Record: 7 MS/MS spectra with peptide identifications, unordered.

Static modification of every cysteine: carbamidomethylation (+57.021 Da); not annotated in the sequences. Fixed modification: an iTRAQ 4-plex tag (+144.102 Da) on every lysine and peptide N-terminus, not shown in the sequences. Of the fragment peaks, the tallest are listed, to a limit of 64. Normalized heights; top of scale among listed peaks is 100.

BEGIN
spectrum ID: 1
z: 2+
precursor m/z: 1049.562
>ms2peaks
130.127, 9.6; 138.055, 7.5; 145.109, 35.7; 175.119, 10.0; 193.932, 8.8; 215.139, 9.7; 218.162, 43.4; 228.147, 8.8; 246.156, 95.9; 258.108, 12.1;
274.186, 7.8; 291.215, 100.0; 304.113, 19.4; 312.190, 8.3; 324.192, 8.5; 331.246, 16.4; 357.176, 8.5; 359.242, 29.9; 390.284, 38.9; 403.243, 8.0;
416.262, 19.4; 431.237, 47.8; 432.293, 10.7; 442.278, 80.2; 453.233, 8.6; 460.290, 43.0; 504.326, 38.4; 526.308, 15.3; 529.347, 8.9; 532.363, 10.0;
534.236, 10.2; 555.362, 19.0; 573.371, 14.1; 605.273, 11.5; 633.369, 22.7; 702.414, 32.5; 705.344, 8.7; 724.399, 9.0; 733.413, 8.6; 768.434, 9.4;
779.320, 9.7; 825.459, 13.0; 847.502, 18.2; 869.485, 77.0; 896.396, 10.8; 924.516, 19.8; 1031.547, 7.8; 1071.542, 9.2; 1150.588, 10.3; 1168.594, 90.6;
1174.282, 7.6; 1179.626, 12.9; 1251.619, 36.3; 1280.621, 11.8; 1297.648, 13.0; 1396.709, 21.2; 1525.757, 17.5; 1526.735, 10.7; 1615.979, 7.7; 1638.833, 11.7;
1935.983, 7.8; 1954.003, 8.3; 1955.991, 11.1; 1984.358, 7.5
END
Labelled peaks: y1+ +K at 291.215, y2+ +V at 390.284, y3+ +N at 504.326, y4+ +E at 633.369, y6+ +TI at 847.502, y8+ +SD[Cation:Na] at 1071.542, y9+ +P at 1168.594, y10+ +E at 1297.648, y11+ +V at 1396.709, y12+ +E at 1525.757, y13+ +L at 1638.833, b1+ +T at 246.156, b2+ +I at 359.242, b3+ +T at 460.290, b4+ +L at 573.371, b5+ +E at 702.414, b10+ at 1251.619, y1-NH3+ at 274.186, y9-H2O+ at 1150.588, y10-NH3+ at 1280.621, b3-H2O+ at 442.278, b4-H2O+ at 555.362, a1+ at 218.162, a2+ at 331.246, a3+ at 432.293, internal IT at 215.139, internal IEN at 357.176, intact tag at 145.109
Putative peptide: TITLEVEPSDTIENVK with a sodium ion in place of a proton (+21.982 Da) (unlocalised)
Confidence: 0.90
Alternative assignments: nothing close

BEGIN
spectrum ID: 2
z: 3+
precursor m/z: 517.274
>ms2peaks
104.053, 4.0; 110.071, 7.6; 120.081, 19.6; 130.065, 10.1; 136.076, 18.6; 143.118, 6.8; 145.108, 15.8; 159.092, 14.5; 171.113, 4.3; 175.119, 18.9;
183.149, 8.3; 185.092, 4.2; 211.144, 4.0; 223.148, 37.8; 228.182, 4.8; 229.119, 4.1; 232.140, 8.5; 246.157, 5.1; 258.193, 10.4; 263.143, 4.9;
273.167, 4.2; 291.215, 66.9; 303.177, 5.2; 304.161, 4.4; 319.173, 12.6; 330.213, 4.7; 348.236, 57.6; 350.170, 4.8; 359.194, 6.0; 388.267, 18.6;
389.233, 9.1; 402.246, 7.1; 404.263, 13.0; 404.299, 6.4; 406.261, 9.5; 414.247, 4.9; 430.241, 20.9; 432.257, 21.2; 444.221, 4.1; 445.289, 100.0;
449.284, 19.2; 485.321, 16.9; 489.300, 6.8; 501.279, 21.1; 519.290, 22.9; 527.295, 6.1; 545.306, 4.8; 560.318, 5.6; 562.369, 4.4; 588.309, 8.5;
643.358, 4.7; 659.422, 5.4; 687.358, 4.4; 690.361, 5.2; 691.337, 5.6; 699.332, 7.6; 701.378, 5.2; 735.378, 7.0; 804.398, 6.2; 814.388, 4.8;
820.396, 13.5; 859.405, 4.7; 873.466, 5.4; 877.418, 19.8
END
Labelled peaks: y1+ +K at 291.215, y2+ +G at 348.236, y3+ +P at 445.289, y3++ at 223.148, y4+ +D at 560.318, b1+ +S at 232.140, b2+ +S at 319.173, b3+ +I at 432.257, b4+ +S at 519.290, b6+ +WD at 820.396, b7+ +G at 877.418, b3-H2O+ at 414.247, b4-H2O+ at 501.279, b5-H2O+ at 687.358, b7-H2O+ at 859.405, a3+ at 404.263, internal GL-CO at 143.118, internal GL at 171.113, internal LD at 229.119, W immonium at 159.092, intact tag at 145.108
Putative peptide: SSISWDGLDPGK
Confidence: 0.99
Alternative assignments: nothing close
Intensity explained: 57%

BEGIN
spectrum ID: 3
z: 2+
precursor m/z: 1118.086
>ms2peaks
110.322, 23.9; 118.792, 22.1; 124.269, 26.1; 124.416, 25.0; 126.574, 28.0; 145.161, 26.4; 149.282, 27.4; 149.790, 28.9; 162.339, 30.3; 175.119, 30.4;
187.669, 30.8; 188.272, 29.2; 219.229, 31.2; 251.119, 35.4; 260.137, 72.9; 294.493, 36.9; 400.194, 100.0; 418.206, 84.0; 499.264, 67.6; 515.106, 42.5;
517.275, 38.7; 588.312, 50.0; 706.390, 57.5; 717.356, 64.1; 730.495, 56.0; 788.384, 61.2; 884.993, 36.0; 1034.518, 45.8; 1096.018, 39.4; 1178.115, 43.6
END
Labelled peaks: y1+ +R at 175.119, y6+ at 706.390, b1+ +D at 260.137, b3+ +AS at 418.206, b4+ +V at 517.275, b5+ +A at 588.312, b6+ +E at 717.356, b3-H2O+ at 400.194, b4-H2O+ at 499.264
Putative peptide: DASVAEAWLIAQEPYLASR as its M+1 isotope
Confidence: 0.99
Alternative assignments: nothing close
Intensity explained: 44%

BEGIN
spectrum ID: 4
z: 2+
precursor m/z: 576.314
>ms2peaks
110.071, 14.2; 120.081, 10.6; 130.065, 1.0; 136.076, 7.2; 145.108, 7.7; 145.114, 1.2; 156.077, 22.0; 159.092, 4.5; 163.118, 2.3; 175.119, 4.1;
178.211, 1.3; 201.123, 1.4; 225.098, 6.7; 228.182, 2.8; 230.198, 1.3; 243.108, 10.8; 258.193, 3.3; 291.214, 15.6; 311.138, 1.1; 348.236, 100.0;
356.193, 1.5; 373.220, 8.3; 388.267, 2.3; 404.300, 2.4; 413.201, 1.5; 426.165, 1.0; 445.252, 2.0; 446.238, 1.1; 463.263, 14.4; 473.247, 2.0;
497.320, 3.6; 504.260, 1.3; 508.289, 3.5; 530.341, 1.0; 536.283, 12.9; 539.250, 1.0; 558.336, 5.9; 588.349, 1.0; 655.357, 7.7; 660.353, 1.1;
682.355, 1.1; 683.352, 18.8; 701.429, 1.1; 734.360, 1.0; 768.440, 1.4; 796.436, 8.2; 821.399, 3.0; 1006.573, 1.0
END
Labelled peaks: y1+ +H at 156.077, y2+ +S at 243.108, y3+ +L at 356.193, b1+ +L at 258.193, b2+ +D at 373.220, b3+ +Y at 536.283, b4+ +F at 683.352, b5+ +L at 796.436, y2-H2O+ at 225.098, a1+ at 230.198, a3+ at 508.289, a4+ at 655.357, a5+ at 768.440, internal DYF at 426.165, internal DYFL at 539.250, H immonium at 110.071, F immonium at 120.081, Y immonium at 136.076, intact tag at 145.108
Putative peptide: LDYFLLSH
Confidence: 0.99
Alternative assignments: nothing close
Intensity explained: 45%

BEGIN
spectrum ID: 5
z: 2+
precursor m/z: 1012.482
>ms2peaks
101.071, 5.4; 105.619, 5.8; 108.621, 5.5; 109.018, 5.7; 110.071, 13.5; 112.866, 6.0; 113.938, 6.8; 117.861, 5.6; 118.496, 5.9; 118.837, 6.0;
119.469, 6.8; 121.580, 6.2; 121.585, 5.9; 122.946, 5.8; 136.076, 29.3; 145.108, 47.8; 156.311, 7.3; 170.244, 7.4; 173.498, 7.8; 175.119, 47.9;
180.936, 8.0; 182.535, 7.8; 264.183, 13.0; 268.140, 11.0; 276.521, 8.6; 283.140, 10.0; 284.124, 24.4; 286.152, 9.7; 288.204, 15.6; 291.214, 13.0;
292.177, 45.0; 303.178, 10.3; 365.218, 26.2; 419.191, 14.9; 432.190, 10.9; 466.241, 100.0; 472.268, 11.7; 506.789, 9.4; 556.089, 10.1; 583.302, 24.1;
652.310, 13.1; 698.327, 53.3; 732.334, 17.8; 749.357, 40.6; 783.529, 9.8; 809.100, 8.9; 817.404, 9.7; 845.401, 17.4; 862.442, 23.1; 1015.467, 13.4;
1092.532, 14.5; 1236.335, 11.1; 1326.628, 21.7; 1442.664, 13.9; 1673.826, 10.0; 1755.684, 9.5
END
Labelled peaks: y1+ +R at 175.119, y2+ +Q at 303.178, y3+ +Y at 466.241, y5+ +AD at 652.310, y6+ +P at 749.357, y7+ +I at 862.442, y9+ +TE at 1092.532, y11+ +FS at 1326.628, b1+ +F at 292.177, b3+ +YQ at 583.302, b4+ +D at 698.327, b5+ +F at 845.401, y2-NH3+ at 286.152, y6-NH3+ at 732.334, b7-H2O+ at 1015.467, a1+ at 264.183, a5+ at 817.404, internal PAD at 284.124, Q immonium at 101.071, Y immonium at 136.076, intact tag at 145.108
Putative peptide: FYQDFSTEIPADYQR
Confidence: 0.99
Alternative assignments: nothing close
Intensity explained: 64%

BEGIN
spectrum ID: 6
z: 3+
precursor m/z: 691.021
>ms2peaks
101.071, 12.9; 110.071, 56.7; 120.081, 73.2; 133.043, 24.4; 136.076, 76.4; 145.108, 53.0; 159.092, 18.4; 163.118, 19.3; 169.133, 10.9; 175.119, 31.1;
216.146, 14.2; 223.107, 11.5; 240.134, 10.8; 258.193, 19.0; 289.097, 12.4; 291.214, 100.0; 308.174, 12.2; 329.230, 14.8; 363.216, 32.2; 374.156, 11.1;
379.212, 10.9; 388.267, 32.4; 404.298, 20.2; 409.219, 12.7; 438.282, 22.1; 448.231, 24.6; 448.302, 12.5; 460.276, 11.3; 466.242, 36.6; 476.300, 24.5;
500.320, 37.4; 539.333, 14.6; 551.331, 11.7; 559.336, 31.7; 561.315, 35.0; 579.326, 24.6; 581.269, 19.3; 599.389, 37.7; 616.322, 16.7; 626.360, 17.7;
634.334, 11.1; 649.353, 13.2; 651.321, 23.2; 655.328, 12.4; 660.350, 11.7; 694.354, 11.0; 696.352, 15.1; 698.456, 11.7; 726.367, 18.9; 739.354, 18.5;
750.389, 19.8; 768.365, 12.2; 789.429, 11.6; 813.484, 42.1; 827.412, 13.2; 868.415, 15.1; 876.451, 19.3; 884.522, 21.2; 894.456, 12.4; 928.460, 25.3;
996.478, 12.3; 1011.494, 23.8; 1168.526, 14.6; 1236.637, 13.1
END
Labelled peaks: y1+ +K at 291.214, y2+ +F at 438.282, y3+ +T at 539.333, y4+ +S at 626.360, y5+ +Y at 789.429, y6+ +S at 876.451, b1+ +A at 216.146, b2+ +L at 329.230, b3+ +M at 460.276, b5+ +SS at 634.334, b5-H2O+ at 616.322, Q immonium at 101.071, F immonium at 120.081, Y immonium at 136.076, intact tag at 145.108
Putative peptide: ALMSSFQDGLSYSTFK as its M+1 isotope
Confidence: 0.99
Alternative assignments: nothing close
Intensity explained: 32%

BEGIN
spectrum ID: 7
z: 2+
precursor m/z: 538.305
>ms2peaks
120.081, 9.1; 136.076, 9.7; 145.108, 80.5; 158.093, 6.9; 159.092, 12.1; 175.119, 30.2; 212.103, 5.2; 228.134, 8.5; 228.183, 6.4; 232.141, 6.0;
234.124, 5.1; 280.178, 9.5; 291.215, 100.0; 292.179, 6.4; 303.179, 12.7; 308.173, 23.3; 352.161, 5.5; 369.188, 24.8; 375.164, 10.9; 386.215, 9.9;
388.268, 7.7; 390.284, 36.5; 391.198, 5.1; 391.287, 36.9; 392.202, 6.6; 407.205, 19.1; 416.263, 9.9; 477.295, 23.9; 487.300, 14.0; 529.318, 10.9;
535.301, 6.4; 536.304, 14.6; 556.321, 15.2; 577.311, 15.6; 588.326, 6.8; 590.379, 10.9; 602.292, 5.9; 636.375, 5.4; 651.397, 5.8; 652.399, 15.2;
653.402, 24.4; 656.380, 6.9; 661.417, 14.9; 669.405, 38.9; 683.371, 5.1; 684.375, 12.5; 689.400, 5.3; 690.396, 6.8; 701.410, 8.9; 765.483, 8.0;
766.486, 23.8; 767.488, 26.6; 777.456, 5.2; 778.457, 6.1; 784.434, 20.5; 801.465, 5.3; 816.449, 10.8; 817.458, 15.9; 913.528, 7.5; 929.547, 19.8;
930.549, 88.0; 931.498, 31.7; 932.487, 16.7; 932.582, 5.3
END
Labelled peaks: y1+ +R at 175.119, y3+ +PN at 386.215, y5+ +GL at 556.321, y6+ +L at 669.405, y7+ +D at 784.434, b1+ +F at 292.179, b2+ +D at 407.205, b4+ +LG at 577.311, b5+ +L at 690.396, y1-NH3+ at 158.093, y3-NH3+ at 369.188, F immonium at 120.081, intact tag at 145.108
Putative peptide: FDLGLPNR
Confidence: 0.99
Alternative assignments: nothing close
Intensity explained: 27%

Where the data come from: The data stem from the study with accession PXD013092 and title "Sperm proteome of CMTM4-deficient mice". The biological material was derived from Mus musculus. Sample details: material: sperm; itraq mix: Cmtm4 knockout and wild type. Digestion enzyme: trypsin. The spectra were recorded on Q Exactive.